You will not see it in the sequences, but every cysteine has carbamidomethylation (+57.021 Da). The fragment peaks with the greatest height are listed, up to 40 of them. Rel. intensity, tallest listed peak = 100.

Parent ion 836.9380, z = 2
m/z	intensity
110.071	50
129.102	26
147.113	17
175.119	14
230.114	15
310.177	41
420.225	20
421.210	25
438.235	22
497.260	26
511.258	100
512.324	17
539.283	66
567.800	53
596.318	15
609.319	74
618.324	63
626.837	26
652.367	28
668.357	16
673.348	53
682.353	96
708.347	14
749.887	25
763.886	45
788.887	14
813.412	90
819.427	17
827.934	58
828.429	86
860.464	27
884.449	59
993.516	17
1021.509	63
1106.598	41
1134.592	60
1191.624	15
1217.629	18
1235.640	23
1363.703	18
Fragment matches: 110.071 is imm. H, 129.102 is y1-H2O, 147.113 is y1, 230.114 is internal TQ, 310.177 is y2, 420.225 is y3-H2O, 421.210 is y3-NH3, 438.235 is y3, 511.258 is b9 2+, 512.324 is b4, 539.283 is y4, 567.800 is b10 2+, 609.319 is b11-H2O 2+, 618.324 is b11 2+, 652.367 is y5, 673.348 is b12-H2O 2+, 682.353 is b12 2+, 749.887 is y13-H2O 2+, 763.886 is b13 2+, 813.412 is b7, 827.934 is precursor-H2O 2+, 828.429 is precursor-NH3 2+, 860.464 is y7, 884.449 is b8, 993.516 is a9, 1021.509 is b9, 1106.598 is a10, 1134.592 is b10, 1217.629 is b11-H2O, 1235.640 is b11, 1363.703 is b12
Possible sequences:
- RLLEGEDAHLTQYK: 0.99
Formula: C73H117N21O24; Calculated monoisotopic mass: 1671.8580 Da; Backbone bonds with an ion: 8 of 13; Protein: Keratin, type I cytoskeletal 17 (KRT17, Q04695); Taxon: Homo sapiens

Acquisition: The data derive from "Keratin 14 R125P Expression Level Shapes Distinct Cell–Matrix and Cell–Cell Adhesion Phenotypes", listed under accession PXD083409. The sample was sourced from Homo sapiens. Sample conditions: material: integrin adhesion complexes from keratinocytes; time: 72 h culture; extract: DTBP-crosslinked integrin adhesion complex isolation, in-gel trypsin digestion. The protein sample was treated with trypsin for digestion. Note that the instrument was Q Exactive HF.